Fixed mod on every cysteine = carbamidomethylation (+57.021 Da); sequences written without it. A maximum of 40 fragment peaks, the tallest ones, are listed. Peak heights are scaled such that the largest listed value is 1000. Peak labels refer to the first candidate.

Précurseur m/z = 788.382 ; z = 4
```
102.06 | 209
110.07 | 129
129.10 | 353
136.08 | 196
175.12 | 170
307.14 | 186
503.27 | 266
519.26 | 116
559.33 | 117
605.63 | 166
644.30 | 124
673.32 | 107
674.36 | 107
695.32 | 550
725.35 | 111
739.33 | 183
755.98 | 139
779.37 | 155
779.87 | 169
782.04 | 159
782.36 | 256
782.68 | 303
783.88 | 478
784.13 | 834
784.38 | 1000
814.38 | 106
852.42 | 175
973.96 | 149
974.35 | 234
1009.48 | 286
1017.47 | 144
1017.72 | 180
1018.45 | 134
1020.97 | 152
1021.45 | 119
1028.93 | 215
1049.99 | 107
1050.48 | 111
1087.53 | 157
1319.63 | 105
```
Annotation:
- 175.12: y1
- 559.33: y4
- 674.36: y5
- 783.88: y12(2+)
- 852.42: y13(2+)
- 973.96: y15(2+)
- 1009.48: y16(2+)
- 673.32: y16(3+)
- 1087.53: y18(2+)
- 725.35: y18(3+)
- 644.30: b5
- 1319.63: b12
- 1017.47: b9-NH3
- 102.06: a1
- 784.13: p-NH3(4+)
- 110.07: imm H
- 784.38: p-NH3(4+) M+1
Peptide: EKDRDFSVGVADQHQQEEHQLDQQKR (confidence 90%)
Modified residues: none; Calculated monoisotopic mass: 3149.4875 Da; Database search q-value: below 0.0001; Residues whose order the peaks leave open: E1-D5, F6-V8, G9-V10, Q15-L21, Q23-K25

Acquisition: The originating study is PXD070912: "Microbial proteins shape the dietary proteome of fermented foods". Sample conditions: material: tempeh; extract: SDS lysate, S-Trap tryptic peptides. The proteins had been digested by trypsin. The peptide ions were fragmented by HCD; the mass spectrometer was Orbitrap Exploris 480.